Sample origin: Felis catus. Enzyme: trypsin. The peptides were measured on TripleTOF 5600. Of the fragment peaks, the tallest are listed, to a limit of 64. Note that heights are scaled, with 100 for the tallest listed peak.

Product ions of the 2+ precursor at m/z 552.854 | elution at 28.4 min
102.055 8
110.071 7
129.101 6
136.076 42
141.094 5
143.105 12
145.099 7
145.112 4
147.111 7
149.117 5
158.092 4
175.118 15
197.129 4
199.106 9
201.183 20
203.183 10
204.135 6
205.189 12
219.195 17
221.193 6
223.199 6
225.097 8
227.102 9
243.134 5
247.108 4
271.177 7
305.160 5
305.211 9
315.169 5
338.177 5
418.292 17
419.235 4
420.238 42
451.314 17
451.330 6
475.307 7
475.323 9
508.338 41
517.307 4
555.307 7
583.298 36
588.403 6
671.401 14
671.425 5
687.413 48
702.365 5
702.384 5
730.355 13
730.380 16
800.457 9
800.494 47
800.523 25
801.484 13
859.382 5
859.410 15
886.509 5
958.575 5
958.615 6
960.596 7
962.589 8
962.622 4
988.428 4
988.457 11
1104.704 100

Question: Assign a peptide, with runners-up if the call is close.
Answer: (itraq8)-LGITQLR (95%)

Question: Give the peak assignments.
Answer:
mz,ion
175.12,y1+
517.31,y4+
687.41,y6+
418.29,b1+
475.32,b2+
588.40,b3+
158.09,y1-NH3+
271.18,y2-NH3+
800.49,b5-NH3+
1104.70,prec+
305.21,whole tag

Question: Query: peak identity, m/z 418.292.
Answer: Peak m/z 418.292 -> b1+: the first residue (L), charge 1+.